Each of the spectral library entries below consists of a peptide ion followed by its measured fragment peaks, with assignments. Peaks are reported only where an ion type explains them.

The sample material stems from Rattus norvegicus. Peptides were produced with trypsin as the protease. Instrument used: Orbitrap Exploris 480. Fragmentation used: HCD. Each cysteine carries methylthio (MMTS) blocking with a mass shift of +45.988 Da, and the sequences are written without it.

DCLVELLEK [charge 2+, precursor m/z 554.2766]
• 129.102 (27) "y(1)-H2O"
• 130.087 (15) "y(1)-NH3"
• 147.113 (37) "y(1)"
• 237.036 (73) "a(2)"
• 258.144 (16) "y(2)-H2O"
• 265.031 (72) "b(2)"
• 276.156 (18) "y(2)"
• 342.202 (20) "int. LVE"
• 356.218 (9) "int. ELL"
• 378.115 (29) "b(3)"
• 389.242 (21) "y(3)"
• 455.286 (10) "int. LVEL"
• 502.323 (29) "y(4)"
• 631.368 (70) "y(5)"
• 730.435 (100) "y(6)"
• 843.518 (46) "y(7)"
Estimated confidence: 0.99

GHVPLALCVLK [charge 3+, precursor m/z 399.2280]
• 110.073 (3) "imm(H)"
• 129.102 (18) "y(1)-H2O"
• 130.086 (14) "y(1)-NH3"
• 147.113 (39) "y(1)"
• 157.134 (9) "int. LA-CO"
• 167.093 (3) "a(2)"
• 185.129 (7) "int. LA"
• 185.165 (3) "int. VL-CO"
• 195.088 (45) "b(2)"
• 213.160 (3) "int. VL"
• 221.078 (14) "int. CV-CO"
• 235.094 (8) "int. LC-CO"
• 242.186 (9) "y(2)-H2O"
• 249.072 (24) "int. CV"
• 260.197 (51) "y(2)"
• 263.086 (13) "int. LC"
• 266.163 (5) "a(3)"
• 276.145 (12) "b(3)-H2O"
• 282.183 (6) "int. PLA"
• 294.156 (100) "b(3)"
• 310.210 (3) "int. VPL"
• 311.176 (5) "y(5)++"
• 334.124 (10) "int. ALC"
• 359.264 (19) "y(3)"
• 381.251 (3) "int. VPLA"
• 391.208 (34) "b(4)"
• 433.195 (7) "int. ALCV"
• 504.293 (42) "b(5)"
• 508.262 (78) "y(4)"
• 547.334 (13) "a(6)"
• 575.329 (48) "b(6)"
• 621.346 (34) "y(5)"
• 692.383 (25) "y(6)"
Estimated confidence: 0.99

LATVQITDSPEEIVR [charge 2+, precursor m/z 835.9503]
• 157.133 (5) "a(2)"
• 173.128 (11) "int. TV-CO"
• 175.119 (16) "y(1)"
• 185.128 (13) "b(2)"
• 201.124 (11) "int. TV"
• 228.134 (11) "int. VQ"
• 242.150 (6) "int. QI"
• 268.166 (21) "b(3)-H2O"
• 274.187 (4) "y(2)"
• 286.176 (24) "b(3)"
• 329.182 (12) "int. TVQ"
• 357.250 (7) "a(4)"
• 367.235 (19) "b(4)-H2O"
• 385.245 (7) "b(4)"
• 387.275 (3) "y(3)"
• 400.218 (4) "int. ATVQ"
• 442.263 (5) "int. TVQI"
• 495.293 (10) "b(5)-H2O"
• 513.304 (11) "b(5)"
• 516.316 (3) "y(4)"
• 608.378 (8) "b(6)-H2O"
• 634.829 (9) "y(11)-H2O++"
• 643.835 (3) "y(11)++"
• 742.408 (21) "y(6)"
• 826.952 (4) "p-H2O++"
• 829.441 (36) "y(7)"
• 944.469 (29) "y(8)"
• 1045.516 (100) "y(9)"
• 1158.601 (61) "y(10)"
• 1268.646 (7) "y(11)-H2O"
• 1269.636 (16) "y(11)-NH3"
• 1286.660 (56) "y(11)"
• 1385.728 (8) "y(12)"
• 1486.774 (3) "y(13)"
Estimated confidence: 0.99

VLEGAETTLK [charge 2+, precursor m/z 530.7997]
• 129.066 (1) "int. GA"
• 129.102 (3) "y(1)-H2O"
• 130.087 (2) "y(1)-NH3"
• 147.113 (6) "y(1)"
• 185.165 (100) "a(2)"
• 201.087 (2) "int. AE"
• 213.160 (42) "b(2)"
• 215.139 (8) "int. TL"
• 243.134 (7) "int. LE"
• 258.108 (2) "int. EGA"
• 260.196 (4) "y(2)"
• 300.154 (1) "int. LEG"
• 342.201 (2) "b(3)"
• 359.156 (1) "int. GAET"
• 361.244 (6) "y(3)"
• 387.151 (1) "int. EGAE"
• 462.293 (10) "y(4)"
• 481.264 (2) "y(9)++"
• 573.320 (2) "y(5)-H2O"
• 591.334 (6) "y(5)"
• 662.373 (5) "y(6)"
• 701.385 (1) "y(7)-H2O"
• 719.392 (51) "y(7)"
• 830.425 (18) "y(8)-H2O"
• 848.435 (100) "y(8)"
• 961.520 (19) "y(9)"
Estimated confidence: 0.99

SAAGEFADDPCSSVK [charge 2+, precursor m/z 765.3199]
• 120.081 (16) "imm(F)"
• 129.066 (12) "int. AG"
• 129.102 (5) "y(1)-H2O"
• 130.086 (4) "y(1)-NH3"
• 131.081 (35) "a(2)"
• 147.113 (13) "y(1)"
• 159.076 (72) "b(2)"
• 187.071 (15) "int. GE"
• 212.102 (8) "b(3)-H2O"
• 219.113 (4) "int. FA"
• 230.113 (31) "b(3)"
• 246.181 (5) "y(2)"
• 249.124 (4) "int. EF-CO"
• 258.108 (30) "int. AGE"
• 269.124 (8) "b(4)-H2O"
• 277.118 (11) "int. EF"
• 287.135 (15) "b(4)"
• 329.145 (4) "int. AAGE"
• 333.213 (7) "y(3)"
• 334.138 (12) "int. GEF"
• 388.183 (10) "a(5)"
• 398.167 (17) "b(5)-H2O"
• 405.177 (8) "int. AGEF"
• 416.178 (18) "b(5)"
• 420.246 (8) "y(4)"
• 535.254 (4) "a(6)"
• 545.235 (8) "b(6)-H2O"
• 557.733 (7) "y(10)++"
• 563.247 (7) "b(6)"
• 666.295 (100) "y(6)"
• 781.321 (30) "y(7)"
• 896.348 (62) "y(8)"
• 967.386 (91) "y(9)"
• 1114.454 (99) "y(10)"
• 1225.494 (4) "y(11)-H2O"
• 1243.498 (19) "y(11)"
• 1300.518 (44) "y(12)"
• 1371.556 (13) "y(13)"
Estimated confidence: 0.99

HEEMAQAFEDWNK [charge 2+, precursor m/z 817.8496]
• 110.071 (100) "imm(H)"
• 120.081 (11) "imm(F)"
• 129.102 (45) "y(1)-H2O"
• 130.086 (11) "y(1)-NH3"
• 147.113 (25) "y(1)"
• 159.092 (31) "imm(W)"
• 239.114 (22) "a(2)"
• 243.145 (5) "y(2)-H2O"
• 244.129 (14) "y(2)-NH3"
• 249.098 (16) "b(2)-H2O"
• 261.156 (60) "y(2)"
• 267.109 (81) "b(2)"
• 378.141 (16) "b(3)-H2O"
• 392.143 (5) "int. FED"
• 396.151 (21) "b(3)"
• 447.235 (30) "y(3)"
• 499.199 (6) "a(4)"
• 527.191 (20) "b(4)"
• 562.263 (21) "y(4)"
• 598.228 (21) "b(5)"
• 691.306 (14) "y(5)"
• 726.285 (26) "b(6)"
• 797.325 (30) "b(7)"
• 838.371 (16) "y(6)"
• 909.407 (22) "y(7)"
• 944.392 (17) "b(8)"
• 1020.447 (8) "y(8)-NH3"
• 1037.468 (13) "y(8)"
• 1073.437 (18) "b(9)"
• 1108.504 (25) "y(9)"
• 1188.463 (45) "b(10)"
• 1239.546 (20) "y(10)"
• 1351.563 (6) "y(11)-NH3"
• 1368.591 (48) "y(11)"
• 1497.631 (29) "y(12)"
Estimated confidence: 0.99